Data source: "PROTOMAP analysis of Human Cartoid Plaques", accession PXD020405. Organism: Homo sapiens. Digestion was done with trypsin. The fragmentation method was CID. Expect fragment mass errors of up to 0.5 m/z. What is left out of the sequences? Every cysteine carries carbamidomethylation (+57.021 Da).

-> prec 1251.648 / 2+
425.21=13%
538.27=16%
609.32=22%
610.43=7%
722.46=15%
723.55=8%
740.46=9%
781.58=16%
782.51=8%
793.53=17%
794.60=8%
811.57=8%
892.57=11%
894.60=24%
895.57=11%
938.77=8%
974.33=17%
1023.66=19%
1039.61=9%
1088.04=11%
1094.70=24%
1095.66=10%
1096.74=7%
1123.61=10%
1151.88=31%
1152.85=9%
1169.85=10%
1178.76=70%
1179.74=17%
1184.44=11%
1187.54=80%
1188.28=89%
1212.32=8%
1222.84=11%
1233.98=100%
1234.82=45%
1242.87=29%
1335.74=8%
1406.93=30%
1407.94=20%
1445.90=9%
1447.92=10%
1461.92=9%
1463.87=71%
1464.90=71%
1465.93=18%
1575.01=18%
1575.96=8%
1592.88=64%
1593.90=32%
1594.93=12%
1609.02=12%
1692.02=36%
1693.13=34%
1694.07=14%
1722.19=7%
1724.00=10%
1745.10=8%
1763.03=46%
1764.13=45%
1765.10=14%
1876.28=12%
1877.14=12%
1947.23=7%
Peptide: EAGAGGLAIAVEGPSKAEISFEDRK (near certain, 99%)
PTMs: none
Intensity explained: 71%
Cleavages seen: 16 of 24
Protein match: Filamin-A (FLNA, P21333)
Position in protein: 2265-2289
Species: Homo sapiens
Precursor neutral mass: 2501.281 Da
Peak annotations:
425.21,b6-H2O+
538.27,b7-H2O+
609.32,b8-H2O+
722.46,b9-H2O+
723.55,b9-H2O+ 13C
740.46,b9+
781.58,y6+
782.51,y6+ 13C
793.53,b10-H2O+
794.60,b10-H2O+ 13C
811.57,b10+
892.57,b11-H2O+
894.60,y7+
895.57,y7+ 13C
938.77,y17++
974.33,y18++
1023.66,y8+
1039.61,b12+
1088.04,y21++
1094.70,y9+
1095.66,y9+ 13C
1096.74,b13+
1151.88,y23++
1178.76,b24++
1187.54,y24++
1222.84,y10+
1242.87,precursor-H2O++
1406.93,y12+
1407.94,y12+ 13C
1445.90,y13-H2O+
1461.92,b17-H2O+
1463.87,y13+
1464.90,y13+ 13C
1592.88,y14+
1593.90,y14+ 13C
1609.02,b18+
1692.02,y15+
1693.13,y15+ 13C
1722.19,b19+
1745.10,y16-H2O+
1763.03,y16+
1764.13,y16+ 13C
1876.28,y17+
1877.14,y17+ 13C
1947.23,y18+